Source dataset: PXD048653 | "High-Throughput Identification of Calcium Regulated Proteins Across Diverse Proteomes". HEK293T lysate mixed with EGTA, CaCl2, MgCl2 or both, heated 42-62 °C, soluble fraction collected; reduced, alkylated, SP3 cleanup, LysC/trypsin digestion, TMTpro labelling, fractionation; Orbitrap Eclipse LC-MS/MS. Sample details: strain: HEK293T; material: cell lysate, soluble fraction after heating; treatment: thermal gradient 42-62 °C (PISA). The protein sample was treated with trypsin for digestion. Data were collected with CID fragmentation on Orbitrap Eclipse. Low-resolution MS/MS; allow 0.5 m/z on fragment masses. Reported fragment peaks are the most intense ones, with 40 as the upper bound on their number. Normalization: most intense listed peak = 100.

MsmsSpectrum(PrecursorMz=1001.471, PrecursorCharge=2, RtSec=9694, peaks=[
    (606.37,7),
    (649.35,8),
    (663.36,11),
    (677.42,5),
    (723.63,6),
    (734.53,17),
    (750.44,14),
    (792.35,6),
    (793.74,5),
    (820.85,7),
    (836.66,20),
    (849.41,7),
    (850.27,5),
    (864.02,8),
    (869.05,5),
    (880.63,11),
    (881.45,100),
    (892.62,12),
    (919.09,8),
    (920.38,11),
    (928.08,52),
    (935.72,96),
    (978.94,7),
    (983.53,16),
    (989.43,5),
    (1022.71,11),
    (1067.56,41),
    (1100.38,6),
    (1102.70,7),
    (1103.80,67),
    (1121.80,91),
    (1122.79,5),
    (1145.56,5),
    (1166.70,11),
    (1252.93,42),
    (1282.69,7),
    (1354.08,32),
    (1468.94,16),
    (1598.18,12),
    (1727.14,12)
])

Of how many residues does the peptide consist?
Residue count: 16.

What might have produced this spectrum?
1) (tmtpro)-AMESLVSVMTDEEGAE: 99%

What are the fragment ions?
649.35 y6 | 723.63 b4 | 750.44 y7 | 836.66 b5 | 881.45 y8 | 935.72 b6 | 1022.71 b7 | 1067.56 y10 | 1103.80 b8-H2O | 1121.80 b8 | 1122.79 b8 13C | 1166.70 y11 | 1252.93 b9 | 1354.08 b10 | 1468.94 b11 | 1727.14 b13